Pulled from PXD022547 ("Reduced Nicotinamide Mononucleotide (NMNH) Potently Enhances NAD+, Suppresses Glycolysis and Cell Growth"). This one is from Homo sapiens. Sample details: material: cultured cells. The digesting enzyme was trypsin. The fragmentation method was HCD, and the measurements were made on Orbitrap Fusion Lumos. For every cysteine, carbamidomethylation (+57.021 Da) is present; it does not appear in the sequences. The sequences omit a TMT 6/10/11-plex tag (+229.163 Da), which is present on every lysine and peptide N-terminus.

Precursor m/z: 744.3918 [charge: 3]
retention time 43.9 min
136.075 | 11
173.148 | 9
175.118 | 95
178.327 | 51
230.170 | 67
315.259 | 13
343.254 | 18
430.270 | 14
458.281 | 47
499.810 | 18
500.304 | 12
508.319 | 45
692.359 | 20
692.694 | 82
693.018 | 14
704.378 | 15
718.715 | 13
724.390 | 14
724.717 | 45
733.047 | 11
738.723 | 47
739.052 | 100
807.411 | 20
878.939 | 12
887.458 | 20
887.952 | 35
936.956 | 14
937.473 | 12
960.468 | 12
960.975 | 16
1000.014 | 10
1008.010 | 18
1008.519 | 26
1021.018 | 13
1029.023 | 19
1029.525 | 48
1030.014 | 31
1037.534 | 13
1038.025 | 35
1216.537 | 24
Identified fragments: y(1) +R at 175.118, y(6)++ at 508.319, y(12)++ at 887.458, b(1) +I at 343.254, b(2) +D at 458.281, b(5) +YGE at 807.411, b(8) +YMD at 1216.537, b(13)++ at 1029.023, y(6)-NH3++ at 499.810, y(9)-NH3++ at 704.378, y(12)-NH3++ at 878.939, a(1) at 315.259, p-NH3+++ at 738.723, imm. Y at 136.075, cleaved tag at 230.170, p-NH3+++ isotope at 739.052, y(12)++ isotope at 887.952
Peptide call: IDYGEYMDKNNVRR - good
Formula: C91[13C]8H157N25[15N]2O29S
Calculated monoisotopic mass: 2230.1570 Da
Precursor error: -1.5 ppm
Cleavages seen: 5 of 13
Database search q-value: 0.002
Taxon: Homo sapiens